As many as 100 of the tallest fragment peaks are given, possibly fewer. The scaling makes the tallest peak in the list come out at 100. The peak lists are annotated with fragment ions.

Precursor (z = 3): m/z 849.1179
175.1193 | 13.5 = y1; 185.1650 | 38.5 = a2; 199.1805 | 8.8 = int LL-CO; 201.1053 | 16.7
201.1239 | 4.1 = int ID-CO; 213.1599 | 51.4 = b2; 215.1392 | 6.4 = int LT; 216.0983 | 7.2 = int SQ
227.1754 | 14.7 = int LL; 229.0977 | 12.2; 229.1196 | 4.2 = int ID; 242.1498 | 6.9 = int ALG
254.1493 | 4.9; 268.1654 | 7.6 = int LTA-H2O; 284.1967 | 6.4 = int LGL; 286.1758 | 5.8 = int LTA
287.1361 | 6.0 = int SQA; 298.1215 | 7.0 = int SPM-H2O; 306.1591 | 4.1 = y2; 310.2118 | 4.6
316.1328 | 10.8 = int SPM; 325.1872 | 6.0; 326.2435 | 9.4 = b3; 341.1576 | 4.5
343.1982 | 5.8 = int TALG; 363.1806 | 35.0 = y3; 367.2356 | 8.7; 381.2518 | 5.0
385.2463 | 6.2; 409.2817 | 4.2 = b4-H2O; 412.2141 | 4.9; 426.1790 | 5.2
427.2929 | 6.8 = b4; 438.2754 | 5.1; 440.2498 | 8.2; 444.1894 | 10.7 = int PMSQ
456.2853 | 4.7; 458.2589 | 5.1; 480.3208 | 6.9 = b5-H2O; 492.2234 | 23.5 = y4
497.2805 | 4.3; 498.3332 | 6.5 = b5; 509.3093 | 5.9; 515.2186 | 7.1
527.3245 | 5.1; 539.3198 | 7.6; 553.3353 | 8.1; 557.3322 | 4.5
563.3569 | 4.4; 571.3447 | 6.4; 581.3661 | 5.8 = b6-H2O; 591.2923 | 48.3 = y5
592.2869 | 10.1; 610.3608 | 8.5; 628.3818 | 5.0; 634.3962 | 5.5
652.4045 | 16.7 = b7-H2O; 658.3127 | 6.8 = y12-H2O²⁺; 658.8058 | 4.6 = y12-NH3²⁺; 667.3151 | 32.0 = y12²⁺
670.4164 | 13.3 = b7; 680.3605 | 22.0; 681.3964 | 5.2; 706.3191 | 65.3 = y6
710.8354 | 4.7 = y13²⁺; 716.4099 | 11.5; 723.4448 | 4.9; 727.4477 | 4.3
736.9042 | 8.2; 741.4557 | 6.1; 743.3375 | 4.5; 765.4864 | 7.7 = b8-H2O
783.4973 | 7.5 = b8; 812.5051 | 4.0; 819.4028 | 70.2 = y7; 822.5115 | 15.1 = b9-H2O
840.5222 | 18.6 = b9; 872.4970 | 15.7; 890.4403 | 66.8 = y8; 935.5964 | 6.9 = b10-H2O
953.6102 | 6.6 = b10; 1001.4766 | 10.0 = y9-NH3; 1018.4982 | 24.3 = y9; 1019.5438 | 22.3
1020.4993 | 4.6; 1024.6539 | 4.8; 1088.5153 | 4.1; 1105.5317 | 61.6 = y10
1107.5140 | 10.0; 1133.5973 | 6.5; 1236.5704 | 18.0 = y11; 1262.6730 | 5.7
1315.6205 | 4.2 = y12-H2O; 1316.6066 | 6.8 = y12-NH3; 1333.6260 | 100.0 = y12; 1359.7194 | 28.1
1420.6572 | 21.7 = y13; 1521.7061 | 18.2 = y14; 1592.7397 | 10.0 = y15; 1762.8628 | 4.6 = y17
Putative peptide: VLLTATALGLATSPMSQAIDVEGMR (0.99)
Modifications: none
Molecular formula: C109H189N29O36S2
Calculated mass: 2544.3291 Da
Precursor mass error: +1.1 ppm
Share of listed intensity explained: 73%
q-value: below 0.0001
Protein: Nitroreductase domain-containing protein (FRAAL1586, Q0RQD4)
Protein positions: 250-274
Neutral mass: 2544.332 Da

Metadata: The material is from Frankia alni ACN14a. Experimental condition: strain: ACN14a. The peptides come from proteins digested with trypsin. These spectra were measured on Q Exactive.